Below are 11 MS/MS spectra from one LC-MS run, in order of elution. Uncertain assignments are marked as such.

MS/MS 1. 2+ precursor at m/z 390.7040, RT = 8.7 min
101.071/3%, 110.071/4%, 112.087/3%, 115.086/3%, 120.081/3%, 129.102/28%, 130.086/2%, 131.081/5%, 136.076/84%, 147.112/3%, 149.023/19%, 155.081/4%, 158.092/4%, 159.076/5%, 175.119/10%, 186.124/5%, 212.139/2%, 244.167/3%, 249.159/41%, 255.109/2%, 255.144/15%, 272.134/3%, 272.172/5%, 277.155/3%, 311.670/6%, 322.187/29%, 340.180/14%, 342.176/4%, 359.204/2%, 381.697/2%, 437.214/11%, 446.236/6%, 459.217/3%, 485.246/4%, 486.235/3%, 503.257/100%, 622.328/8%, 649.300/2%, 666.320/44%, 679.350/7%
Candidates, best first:
- TGGKDFR: 0.90
Mods: none
Chemical formula: C33H53N11O11
Calculated monoisotopic mass: 779.3926 Da
Matched intensity: 22%
Annotation: 322.19 y2, 340.18 y6 2+, 437.21 y3, 175.12 y1, 622.33 y5, 679.35 y6, 311.67 y5 2+, 159.08 b2, 131.08 a2, 158.09 y1-NH3, 112.09 imm. R-NH3, 120.08 imm. F, 459.22 b5, 381.70 precursor-H2O 2+

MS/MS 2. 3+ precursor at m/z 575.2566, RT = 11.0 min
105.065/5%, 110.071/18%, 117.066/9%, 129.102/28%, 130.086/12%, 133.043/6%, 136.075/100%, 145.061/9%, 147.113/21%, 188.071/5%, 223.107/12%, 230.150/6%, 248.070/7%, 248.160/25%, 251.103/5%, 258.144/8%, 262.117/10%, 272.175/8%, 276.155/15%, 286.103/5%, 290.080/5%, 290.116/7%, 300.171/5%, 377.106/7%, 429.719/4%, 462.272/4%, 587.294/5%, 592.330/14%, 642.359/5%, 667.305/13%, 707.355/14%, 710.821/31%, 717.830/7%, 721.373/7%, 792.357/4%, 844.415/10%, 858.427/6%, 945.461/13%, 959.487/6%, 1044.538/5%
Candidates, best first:
- GS[Dehydrated]YSC[Carbamidomethyl]EVTHEGSTVTK: 0.20
- GSYS[Dehydrated]C[Carbamidomethyl]EVTHEGSTVTK: 0.10
- GSYSC[Carbamidomethyl]E[Dehydrated]VTHEGSTVTK: 0.05
Annotation for the first candidate: 136.08 imm. Y, 129.10 y1-H2O, 248.16 y2, 147.11 y1, 110.07 imm. H, 592.33 y6, 223.11 internal YS-CO, 130.09 y1-NH3, 262.12 a3, 145.06 internal GS, 117.07 internal GS-CO, 290.12 b3, 721.37 y7, 248.07 internal SC[Carbamidomethyl], 717.83 y13 2+, 959.49 y9, 858.43 y8, 133.04 imm. C(cam), 230.15 y2-H2O, 290.08 internal C[Carbamidomethyl]E, 251.10 internal YS, 429.72 y8 2+

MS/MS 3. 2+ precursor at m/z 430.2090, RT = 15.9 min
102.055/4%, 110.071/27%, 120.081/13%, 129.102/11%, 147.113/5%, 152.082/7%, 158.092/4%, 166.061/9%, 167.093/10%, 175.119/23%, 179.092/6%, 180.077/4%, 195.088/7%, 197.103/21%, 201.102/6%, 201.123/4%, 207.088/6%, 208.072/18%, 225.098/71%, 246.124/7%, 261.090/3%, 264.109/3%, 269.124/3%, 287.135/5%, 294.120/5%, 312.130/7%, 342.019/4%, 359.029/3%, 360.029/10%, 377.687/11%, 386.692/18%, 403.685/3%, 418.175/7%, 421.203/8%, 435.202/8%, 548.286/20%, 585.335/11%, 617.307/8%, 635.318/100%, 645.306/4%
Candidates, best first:
- SHSIMER: 0.99
Mods: none
Chemical formula: C34H58N12O12S
Calculated monoisotopic mass: 858.4018 Da
Matched intensity: 71%
Annotation: 635.32 y5, 225.10 b2, 110.07 imm. H, 175.12 y1, 197.10 a2, 548.29 y4, 386.69 y6 2+, 377.69 y6-H2O 2+, 617.31 y5-H2O, 421.20 precursor-H2O 2+, 435.20 y3, 312.13 b3, 418.18 y3-NH3, 207.09 b2-H2O, 294.12 b3-H2O, 287.14 y2-NH3, 201.12 internal SI, 102.06 imm. E, 158.09 y1-NH3, 261.09 internal ME

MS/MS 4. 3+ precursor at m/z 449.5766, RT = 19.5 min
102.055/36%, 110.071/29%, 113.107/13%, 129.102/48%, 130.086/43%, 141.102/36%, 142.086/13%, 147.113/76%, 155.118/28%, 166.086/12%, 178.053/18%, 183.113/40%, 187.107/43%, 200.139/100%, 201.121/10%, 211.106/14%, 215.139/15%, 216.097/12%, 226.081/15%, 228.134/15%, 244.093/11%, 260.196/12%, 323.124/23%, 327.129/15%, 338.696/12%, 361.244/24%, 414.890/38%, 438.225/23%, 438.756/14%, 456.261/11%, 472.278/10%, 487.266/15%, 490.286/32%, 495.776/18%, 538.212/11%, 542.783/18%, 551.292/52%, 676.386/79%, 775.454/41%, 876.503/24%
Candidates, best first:
- NLENTVK[Carboxymethyl]ETIK: 0.75
Annotation: 200.14 a2, 676.39 y5, 147.11 y1, 551.29 y9-H2O 2+, 129.10 y1-H2O, 130.09 y1-NH3, 775.45 y6, 183.11 internal TV-H2O, 102.06 imm. E, 490.29 y4, 876.50 y7, 361.24 y3, 495.78 y8 2+, 215.14 internal TI, 226.08 internal EN-H2O, 228.13 b2, 487.27 y8-NH3 2+, 438.76 y7 2+, 211.11 b2-NH3, 260.20 y2, 216.10 internal NT, 338.70 y5 2+, 244.09 internal EN, 472.28 y4-H2O, 201.12 internal TV

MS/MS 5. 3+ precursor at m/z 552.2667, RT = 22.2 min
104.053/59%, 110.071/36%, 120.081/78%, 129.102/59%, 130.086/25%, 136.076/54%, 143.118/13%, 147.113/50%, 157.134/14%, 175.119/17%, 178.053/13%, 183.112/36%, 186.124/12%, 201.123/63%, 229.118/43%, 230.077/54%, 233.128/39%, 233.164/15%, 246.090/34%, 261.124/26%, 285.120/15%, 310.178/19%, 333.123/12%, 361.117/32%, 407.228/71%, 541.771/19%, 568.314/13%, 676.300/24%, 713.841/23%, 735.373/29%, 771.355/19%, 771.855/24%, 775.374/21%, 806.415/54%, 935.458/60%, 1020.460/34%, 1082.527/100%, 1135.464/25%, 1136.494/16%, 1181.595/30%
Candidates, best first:
- LDGGMVFEAGRDPYK: 0.99
Mods: none
Chemical formula: C73H111N19O23S
Calculated monoisotopic mass: 1653.7821 Da
Matched intensity: 77%
Annotation: 1082.53 y9, 120.08 imm. F, 407.23 y3, 201.12 a2, 935.46 y8, 104.05 imm. M, 129.10 y1-H2O, 230.08 internal DGG, 136.08 imm. Y, 806.42 y7, 147.11 y1, 229.12 b2, 233.13 internal PY-CO, 246.09 internal GGM, 361.12 internal DGGM, 1181.60 y10, 735.37 y6, 261.12 internal PY, 130.09 y1-NH3, 771.86 y14 2+ isotope, 713.84 y13 2+, 771.36 y14 2+, 310.18 y2, 541.77 y9 2+

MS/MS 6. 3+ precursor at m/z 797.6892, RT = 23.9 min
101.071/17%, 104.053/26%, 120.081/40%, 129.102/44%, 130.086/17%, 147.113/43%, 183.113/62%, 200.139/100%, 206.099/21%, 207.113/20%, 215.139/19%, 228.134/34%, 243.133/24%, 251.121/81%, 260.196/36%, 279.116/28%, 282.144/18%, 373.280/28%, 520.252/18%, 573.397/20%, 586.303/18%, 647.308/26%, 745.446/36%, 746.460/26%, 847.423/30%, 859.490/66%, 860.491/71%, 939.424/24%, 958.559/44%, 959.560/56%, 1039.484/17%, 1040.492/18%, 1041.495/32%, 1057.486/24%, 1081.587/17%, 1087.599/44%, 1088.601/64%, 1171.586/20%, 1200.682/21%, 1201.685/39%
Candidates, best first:
- MFSFSGFDTTNNGHTVQTENR at M+1: 0.85
Mods: none
Chemical formula: C101H148N30O36S
Calculated monoisotopic mass: 2389.0393 Da
Matched intensity: 22%
Annotation: 251.12 a2, 120.08 imm. F, 1041.50 y9, 847.42 y7, 279.12 b2, 104.05 imm. M, 647.31 y5, 939.42 y17 2+, 101.07 imm. Q

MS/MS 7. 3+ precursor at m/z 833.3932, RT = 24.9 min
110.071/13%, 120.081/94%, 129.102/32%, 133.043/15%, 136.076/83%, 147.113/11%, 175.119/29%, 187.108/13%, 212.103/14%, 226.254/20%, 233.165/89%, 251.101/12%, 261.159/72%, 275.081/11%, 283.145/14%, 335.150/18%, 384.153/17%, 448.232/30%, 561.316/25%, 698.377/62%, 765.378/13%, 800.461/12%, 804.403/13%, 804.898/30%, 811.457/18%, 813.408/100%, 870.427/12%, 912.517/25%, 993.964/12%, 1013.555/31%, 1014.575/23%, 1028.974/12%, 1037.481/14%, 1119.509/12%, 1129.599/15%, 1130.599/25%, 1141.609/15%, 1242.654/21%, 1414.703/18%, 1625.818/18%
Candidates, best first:
- LFYSSC[Carbamidomethyl]NPNGDTQTTIHLLC[Carbamidomethyl]R at M+1: 0.99
Mods: carbamidomethylation on C6 and carbamidomethylation on C20
Chemical formula: C106H165N31O35S2
Calculated monoisotopic mass: 2496.1526 Da
Matched intensity: 83%
Annotation: 813.41 y14 2+, 120.08 imm. F, 233.17 a2, 136.08 imm. Y, 261.16 b2, 698.38 y5, 1013.56 y8, 804.90 y14-NH3 2+, 448.23 y3, 175.12 y1, 912.52 y7, 561.32 y4, 1242.65 y10, 811.46 y6, 1625.82 y14, 1414.70 y12, 335.15 y2, 384.15 internal PNGD, 133.04 imm. C(cam), 1141.61 y9, 1037.48 y18 2+, 212.10 internal NP, 110.07 imm. H, 804.40 y14-H2O 2+, 870.43 y15 2+, 993.96 y17 2+, 1028.97 y18-NH3 2+, 251.10 internal YS, 275.08 internal C[Carbamidomethyl]N

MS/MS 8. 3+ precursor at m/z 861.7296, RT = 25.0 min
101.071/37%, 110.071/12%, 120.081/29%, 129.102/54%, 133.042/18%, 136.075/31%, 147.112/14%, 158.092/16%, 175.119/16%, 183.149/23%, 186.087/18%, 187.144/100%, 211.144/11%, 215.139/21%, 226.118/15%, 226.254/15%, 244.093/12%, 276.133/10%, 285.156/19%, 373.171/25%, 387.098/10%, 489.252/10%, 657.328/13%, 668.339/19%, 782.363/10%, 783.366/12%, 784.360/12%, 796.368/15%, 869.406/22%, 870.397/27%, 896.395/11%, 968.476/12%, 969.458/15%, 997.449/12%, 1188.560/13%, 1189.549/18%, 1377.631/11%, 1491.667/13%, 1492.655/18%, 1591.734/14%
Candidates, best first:
- TIQDC[Carbamidomethyl]FQVVDSTGYVSN[Deamidated]SYKDR: 0.90
Mods: carbamidomethylation on C5 and deamidation on N17
Chemical formula: C110H167N29O41S
Calculated monoisotopic mass: 2582.1595 Da
Matched intensity: 56%
Annotation: 187.14 a2, 101.07 imm. Q, 136.08 imm. Y, 120.08 imm. F, 870.40 y7, 215.14 b2, 668.34 y5, 1492.66 y13, 133.04 imm. C(cam), 1189.55 y10, 158.09 y1-NH3, 175.12 y1, 969.46 y8, 796.37 y14 2+, 1591.73 y14, 244.09 internal QD, 783.37 y6, 1377.63 y12, 276.13 internal FQ

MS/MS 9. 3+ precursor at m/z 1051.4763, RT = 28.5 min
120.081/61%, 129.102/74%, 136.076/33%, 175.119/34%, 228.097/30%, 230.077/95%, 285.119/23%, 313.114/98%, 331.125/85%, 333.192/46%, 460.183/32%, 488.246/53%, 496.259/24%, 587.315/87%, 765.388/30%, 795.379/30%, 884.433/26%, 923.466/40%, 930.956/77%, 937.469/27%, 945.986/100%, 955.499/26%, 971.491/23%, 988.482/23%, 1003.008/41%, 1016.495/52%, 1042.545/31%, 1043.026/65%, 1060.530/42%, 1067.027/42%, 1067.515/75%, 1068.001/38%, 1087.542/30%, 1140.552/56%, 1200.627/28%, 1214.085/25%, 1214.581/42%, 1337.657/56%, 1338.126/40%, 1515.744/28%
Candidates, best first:
- DNTFSC[Carbamidomethyl]FFTGNPTSC[Carbamidomethyl]LELHKNNAYWK at M+1: 0.99
Mods: carbamidomethylation on C6 and carbamidomethylation on C15
Chemical formula: C140H199N37O43S2
Calculated monoisotopic mass: 3150.3964 Da
Matched intensity: 56%
Annotation: 313.11 b3-H2O, 230.08 b2, 587.32 y9 2+, 331.13 b3, 930.96 y15 2+, 129.10 y1-H2O, 120.08 imm. F, 1140.55 y19 2+, 1016.50 y17 2+, 333.19 y2, 1214.58 y20 2+ isotope, 1060.53 y8, 1067.03 y18 2+, 923.47 y7, 136.08 imm. Y, 460.18 b4-H2O, 795.38 y6, 1214.09 y20 2+, 496.26 y3

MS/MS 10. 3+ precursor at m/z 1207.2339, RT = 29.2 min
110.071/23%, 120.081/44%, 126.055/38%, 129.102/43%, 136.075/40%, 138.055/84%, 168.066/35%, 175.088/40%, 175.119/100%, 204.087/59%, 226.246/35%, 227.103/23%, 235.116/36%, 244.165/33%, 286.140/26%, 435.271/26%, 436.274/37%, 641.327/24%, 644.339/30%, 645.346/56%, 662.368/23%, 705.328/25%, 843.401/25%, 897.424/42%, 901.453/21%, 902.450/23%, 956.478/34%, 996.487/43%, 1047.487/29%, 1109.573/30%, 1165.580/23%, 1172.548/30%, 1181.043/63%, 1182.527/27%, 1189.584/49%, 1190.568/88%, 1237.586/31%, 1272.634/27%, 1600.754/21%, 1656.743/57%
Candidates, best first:
- DGLW[Oxidation]SASSQVVLPSSSAFQGPDDYLVC[Carbamidomethyl]EVQHPK: 0.35
Annotation: 1181.04 y21 2+, 1656.74 y14, 120.08 imm. F, 129.10 y1-H2O, 996.49 y8, 897.42 y7, 136.08 imm. Y, 244.17 y2, 1237.59 y22 2+, 1172.55 y21-NH3 2+, 1109.57 y9, 1047.49 b10, 1272.63 y10, 286.14 b3, 110.07 imm. H, 1600.75 b16-NH3

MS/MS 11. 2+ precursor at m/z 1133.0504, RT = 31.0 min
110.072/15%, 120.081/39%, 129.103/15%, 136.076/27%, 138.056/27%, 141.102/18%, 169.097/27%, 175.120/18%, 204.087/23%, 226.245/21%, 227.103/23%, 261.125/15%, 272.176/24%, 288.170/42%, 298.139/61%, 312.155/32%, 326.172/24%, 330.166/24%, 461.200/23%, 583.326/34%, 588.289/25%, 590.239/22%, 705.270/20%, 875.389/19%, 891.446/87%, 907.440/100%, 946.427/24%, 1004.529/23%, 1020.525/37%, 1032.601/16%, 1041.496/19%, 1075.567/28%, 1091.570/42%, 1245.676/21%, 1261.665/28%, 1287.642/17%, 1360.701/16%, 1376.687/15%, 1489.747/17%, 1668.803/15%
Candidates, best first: unassigned

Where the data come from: enzyme=trypsin. What were the spectra measured on? Orbitrap Exploris 480.